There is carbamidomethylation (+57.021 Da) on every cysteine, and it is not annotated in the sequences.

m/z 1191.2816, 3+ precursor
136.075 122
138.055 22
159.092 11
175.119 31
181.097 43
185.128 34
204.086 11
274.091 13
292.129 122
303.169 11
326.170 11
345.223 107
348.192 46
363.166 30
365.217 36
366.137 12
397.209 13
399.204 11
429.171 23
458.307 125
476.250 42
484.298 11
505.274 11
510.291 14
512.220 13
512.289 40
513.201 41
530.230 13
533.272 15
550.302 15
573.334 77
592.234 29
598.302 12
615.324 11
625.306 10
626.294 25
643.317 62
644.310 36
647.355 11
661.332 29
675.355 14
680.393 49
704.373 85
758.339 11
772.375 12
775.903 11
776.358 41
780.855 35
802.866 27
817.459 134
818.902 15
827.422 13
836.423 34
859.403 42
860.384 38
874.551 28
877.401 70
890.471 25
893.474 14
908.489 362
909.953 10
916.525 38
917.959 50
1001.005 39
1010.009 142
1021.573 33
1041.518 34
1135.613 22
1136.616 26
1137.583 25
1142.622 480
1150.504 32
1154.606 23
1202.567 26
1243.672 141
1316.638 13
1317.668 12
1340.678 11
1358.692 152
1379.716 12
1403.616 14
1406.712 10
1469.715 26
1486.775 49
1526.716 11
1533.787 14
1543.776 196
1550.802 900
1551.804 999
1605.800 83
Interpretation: EPRAPLQ[+0.9840]GTLLGYRLAYQGQDTPEVLMDIGLR
Estimated confidence: 60%
Alternative assignments: EPRAPLQGTLLGYRLAYQGQDTPEVLMDIGLR with an M+1 precursor 30%; EPRAPLQGTLLGYRLAYQ[+0.9840]GQDTPEVLMDIGLR 10%
Matched peaks (top candidate): {"immonium Y": 136.08, "y1": 175.12, "internal LA": 185.13, "internal YQ": 292.13, "internal PEV": 326.17, "y3": 345.22, "internal LAY": 348.19, "internal AYQ": 363.17, "b7²⁺": 397.21, "internal QGQD": 429.17, "y4": 458.31, "b9²⁺": 476.25, "y5": 573.33, "b6-NH3": 647.36, "y6": 704.37, "y7": 817.46, "y15-H2O²⁺": 827.42, "y15²⁺": 836.42, "y8": 916.53, "y16²⁺": 917.96, "y18-H2O²⁺": 1001.01, "y18²⁺": 1010.01, "y10": 1142.62, "y11": 1243.67, "y12-H2O": 1340.68, "y12": 1358.69, "b13-H2O": 1379.72, "y13-NH3": 1469.72, "y13": 1486.78, "y14": 1543.78, "y28-H2O²⁺": 1550.80, "b29-NH3²⁺": 1605.80}

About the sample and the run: The origin of the sample is Homo sapiens. Sample conditions: material: conditioned medium (secretome); treatment: normoxia (21% oxygen); time: 24 h; medium: serum-free DMEM; method: SILAC (heavy R10/K8 and light R0/K0, mixed 1:1); silac mix: bone tropic light, parental heavy. The fragmentation method was HCD.